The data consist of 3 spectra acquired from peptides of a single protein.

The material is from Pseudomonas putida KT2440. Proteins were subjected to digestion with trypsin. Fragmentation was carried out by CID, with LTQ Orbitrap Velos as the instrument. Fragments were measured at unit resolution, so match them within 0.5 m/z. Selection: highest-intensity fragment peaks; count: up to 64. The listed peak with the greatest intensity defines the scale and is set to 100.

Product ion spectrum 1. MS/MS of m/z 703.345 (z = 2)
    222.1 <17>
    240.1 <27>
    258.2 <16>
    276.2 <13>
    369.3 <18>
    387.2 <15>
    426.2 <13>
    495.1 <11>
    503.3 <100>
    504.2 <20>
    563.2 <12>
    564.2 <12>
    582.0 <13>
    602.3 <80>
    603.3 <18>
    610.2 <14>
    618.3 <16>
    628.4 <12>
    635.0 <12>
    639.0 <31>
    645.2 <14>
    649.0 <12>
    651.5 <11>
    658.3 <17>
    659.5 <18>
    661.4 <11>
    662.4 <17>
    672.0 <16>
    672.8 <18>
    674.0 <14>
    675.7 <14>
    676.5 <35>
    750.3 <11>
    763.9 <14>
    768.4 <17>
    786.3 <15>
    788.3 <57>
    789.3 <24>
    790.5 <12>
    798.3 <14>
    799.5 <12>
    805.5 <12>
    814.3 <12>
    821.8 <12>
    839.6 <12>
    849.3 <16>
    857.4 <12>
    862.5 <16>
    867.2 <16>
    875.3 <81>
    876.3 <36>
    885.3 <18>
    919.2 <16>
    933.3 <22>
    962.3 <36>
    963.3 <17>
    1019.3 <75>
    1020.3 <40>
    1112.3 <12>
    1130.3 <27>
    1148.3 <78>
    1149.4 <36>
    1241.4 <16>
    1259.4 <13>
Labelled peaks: 276.2 = y2 +EK, 503.3 = y5 +GGI, 602.3 = y6 +V, 788.3 = y7 +W, 875.3 = y8 +S, 962.3 = y9 +S, 1019.3 = y10 +G, 1148.3 = y11 +E, 639.0 = y12(2+) +K, 387.2 = b3 +EKE, 1130.3 = b11, 1259.4 = b12 +E, 857.4 = y8-H2O, 240.1 = b2-H2O, 786.3 = b7-H2O, 885.3 = b8-H2O, 1112.3 = b11-H2O, 1241.4 = b12-H2O, 504.2 = y5 13C, 603.3 = y6 13C, 789.3 = y7 13C, 876.3 = y8 13C, 963.3 = y9 13C, 1020.3 = y10 13C, 1149.4 = y11 13C
Shortlist:
1) EKEGSSWVGGIEK: secure

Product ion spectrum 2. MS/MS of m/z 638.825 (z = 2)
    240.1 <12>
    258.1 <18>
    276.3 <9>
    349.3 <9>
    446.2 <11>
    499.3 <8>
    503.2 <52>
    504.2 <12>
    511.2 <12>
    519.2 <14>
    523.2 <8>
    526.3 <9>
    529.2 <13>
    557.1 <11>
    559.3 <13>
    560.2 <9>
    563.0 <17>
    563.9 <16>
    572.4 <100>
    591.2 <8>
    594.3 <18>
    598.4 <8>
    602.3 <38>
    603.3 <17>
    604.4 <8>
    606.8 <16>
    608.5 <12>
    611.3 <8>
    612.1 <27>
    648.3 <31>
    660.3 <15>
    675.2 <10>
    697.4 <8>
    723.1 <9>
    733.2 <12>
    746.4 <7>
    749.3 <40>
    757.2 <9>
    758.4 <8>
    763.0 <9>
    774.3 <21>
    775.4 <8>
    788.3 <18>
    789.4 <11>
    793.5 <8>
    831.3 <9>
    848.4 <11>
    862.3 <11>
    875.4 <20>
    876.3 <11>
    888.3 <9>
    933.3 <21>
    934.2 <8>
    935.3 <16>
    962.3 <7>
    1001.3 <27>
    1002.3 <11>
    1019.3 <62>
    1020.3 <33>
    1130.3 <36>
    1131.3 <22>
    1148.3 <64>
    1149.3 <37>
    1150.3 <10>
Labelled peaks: 446.2 = y4, 503.2 = y5 +G, 602.3 = y6 +V, 788.3 = y7 +W, 875.4 = y8 +S, 962.3 = y9 +S, 1019.3 = y10 +G, 1148.3 = y11 +E, 258.1 = b2 +KE, 675.2 = b6, 774.3 = b7 +V, 831.3 = b8 +G, 888.3 = b9 +G, 1001.3 = b10 +I, 1130.3 = b11 +E, 240.1 = b2-H2O, 757.2 = b7-NH3, 746.4 = a7, 504.2 = y5 13C, 603.3 = y6 13C, 775.4 = b7 13C, 789.4 = y7 13C, 876.3 = y8 13C, 1002.3 = b10 13C, 1020.3 = y10 13C, 1131.3 = b11 13C, 1149.3 = y11 13C
Shortlist:
1) KEGSSWVGGIEK: secure

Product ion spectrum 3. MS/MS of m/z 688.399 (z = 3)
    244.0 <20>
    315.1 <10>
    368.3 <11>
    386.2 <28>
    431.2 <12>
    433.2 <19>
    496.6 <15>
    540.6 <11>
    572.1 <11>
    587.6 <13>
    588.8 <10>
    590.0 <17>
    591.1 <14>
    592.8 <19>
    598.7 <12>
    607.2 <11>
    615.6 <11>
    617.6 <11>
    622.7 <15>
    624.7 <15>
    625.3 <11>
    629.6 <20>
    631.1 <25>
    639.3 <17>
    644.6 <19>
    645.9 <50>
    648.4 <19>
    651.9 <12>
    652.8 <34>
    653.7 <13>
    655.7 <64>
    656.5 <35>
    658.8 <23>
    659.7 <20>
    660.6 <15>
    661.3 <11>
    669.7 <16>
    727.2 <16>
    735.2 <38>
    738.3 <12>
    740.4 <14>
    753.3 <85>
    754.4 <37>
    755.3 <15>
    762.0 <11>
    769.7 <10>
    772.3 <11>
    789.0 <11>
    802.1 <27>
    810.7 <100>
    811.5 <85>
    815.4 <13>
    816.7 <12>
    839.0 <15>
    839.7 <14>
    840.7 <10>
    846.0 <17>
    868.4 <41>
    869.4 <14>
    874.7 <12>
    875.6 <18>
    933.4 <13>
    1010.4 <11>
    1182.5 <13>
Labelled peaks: 386.2 = y4, 753.3 = y8, 727.2 = y15(2+), 244.0 = b3 +TAA, 315.1 = b4 +A, 1182.5 = b13, 655.7 = b14(2+) +K, 740.4 = b16(2+) +PA, 639.3 = y7-NH3, 810.7 = y17(2+) or b9, 754.4 = y8 13C
Shortlist:
1) TAAAKPAAKTAAEKPAAKPAAK: secure

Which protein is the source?
Polyhydroxyalkanoate granule-associated protein GA2 (PP_5007, Q88D21).

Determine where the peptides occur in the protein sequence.
EKEGSSWVGGIEK (8-20), KEGSSWVGGIEK (9-20), TAAAKPAAKTAAEKPAAKPAAK (178-199).

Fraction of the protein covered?
35 of 261 residues, which is 13%.